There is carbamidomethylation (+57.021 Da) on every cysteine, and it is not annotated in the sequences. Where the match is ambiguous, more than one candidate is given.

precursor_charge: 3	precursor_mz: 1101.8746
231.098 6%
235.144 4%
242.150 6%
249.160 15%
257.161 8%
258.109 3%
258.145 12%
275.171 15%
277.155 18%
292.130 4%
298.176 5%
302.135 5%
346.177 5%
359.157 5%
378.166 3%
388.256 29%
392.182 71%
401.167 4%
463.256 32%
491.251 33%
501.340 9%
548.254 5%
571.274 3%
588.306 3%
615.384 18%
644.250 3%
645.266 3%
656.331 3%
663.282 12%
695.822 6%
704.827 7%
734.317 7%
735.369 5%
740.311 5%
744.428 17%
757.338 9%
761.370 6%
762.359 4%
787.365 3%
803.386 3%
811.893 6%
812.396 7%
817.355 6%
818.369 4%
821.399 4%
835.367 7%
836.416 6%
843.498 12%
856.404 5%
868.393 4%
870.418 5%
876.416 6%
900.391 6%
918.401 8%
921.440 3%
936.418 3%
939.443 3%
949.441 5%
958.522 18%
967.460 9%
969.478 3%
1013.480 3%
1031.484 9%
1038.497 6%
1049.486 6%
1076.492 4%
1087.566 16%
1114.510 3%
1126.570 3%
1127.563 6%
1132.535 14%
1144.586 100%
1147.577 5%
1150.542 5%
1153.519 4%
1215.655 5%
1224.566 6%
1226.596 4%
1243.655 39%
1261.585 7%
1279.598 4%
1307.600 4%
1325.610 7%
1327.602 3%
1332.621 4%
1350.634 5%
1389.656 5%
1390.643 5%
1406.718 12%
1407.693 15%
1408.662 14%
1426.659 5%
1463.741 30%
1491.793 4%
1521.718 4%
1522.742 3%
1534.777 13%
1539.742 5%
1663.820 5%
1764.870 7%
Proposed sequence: YLDVPFTMADATTLTEAGYVGEDVENIIQK (prob. 0.99)
Elemental formula: C147H227N33O51S; Calculated monoisotopic mass: 3302.5904 Da; Precursor mass error: +3.5 ppm; Explained intensity: 69%
Ions assigned: 275.17 y2, 388.26 y3, 501.34 y4, 615.38 y5, 744.43 y6, 843.50 y7, 958.52 y8, 1087.57 y9, 1144.59 y10, 1243.66 y11, 1406.72 y12, 1463.74 y13, 1534.78 y14, 1663.82 y15, 1764.87 y16, 277.16 b2, 392.18 b3, 491.25 b4, 588.31 b5, 735.37 b6, 836.42 b7, 967.46 b8, 1038.50 b9, 1153.52 b10, 1224.57 b11, 1325.61 b12, 1426.66 b13, 1539.74 b14, 257.16 y2-H2O, 258.15 y2-NH3, 1126.57 y10-H2O, 1127.56 y10-NH3, 1307.60 b12-H2O, 249.16 a2, 463.26 a4, 231.10 internal TE, 242.15 internal IQ, 258.11 internal ADA, 292.13 internal AGY, 302.14 internal TEA, 346.18 internal PFT, 359.16 internal ADAT, 401.17 internal VGED, 548.25 internal PFTMA, 663.28 internal PFTMAD

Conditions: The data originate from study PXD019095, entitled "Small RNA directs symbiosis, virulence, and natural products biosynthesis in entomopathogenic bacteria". Taxon: Photorhabdus laumondii. Enzyme: trypsin. Acquisition was done on Q Exactive.